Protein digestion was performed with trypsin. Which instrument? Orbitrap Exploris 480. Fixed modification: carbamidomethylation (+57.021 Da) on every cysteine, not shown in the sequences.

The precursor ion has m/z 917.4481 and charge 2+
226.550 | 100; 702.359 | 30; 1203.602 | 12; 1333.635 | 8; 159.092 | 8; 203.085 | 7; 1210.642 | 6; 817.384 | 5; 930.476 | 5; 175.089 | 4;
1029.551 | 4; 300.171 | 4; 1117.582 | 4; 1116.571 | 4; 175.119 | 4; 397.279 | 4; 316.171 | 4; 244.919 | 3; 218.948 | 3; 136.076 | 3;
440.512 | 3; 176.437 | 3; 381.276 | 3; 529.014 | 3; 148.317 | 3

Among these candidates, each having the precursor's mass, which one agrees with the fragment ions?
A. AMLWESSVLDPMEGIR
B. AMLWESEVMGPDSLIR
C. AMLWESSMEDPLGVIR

A
Matched fragment ions of the b and y series: 9 for A, 5 for B and 6 for C.

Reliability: 0.99
Identified fragments: 159.092 imm. W; 175.089 a2; 175.119 y1; 203.085 b2; 316.171 b3; 702.359 y6; 817.384 y7; 930.476 y8; 1029.551 y9; 1116.571 y10; 1117.582 y10 13C; 1203.602 y11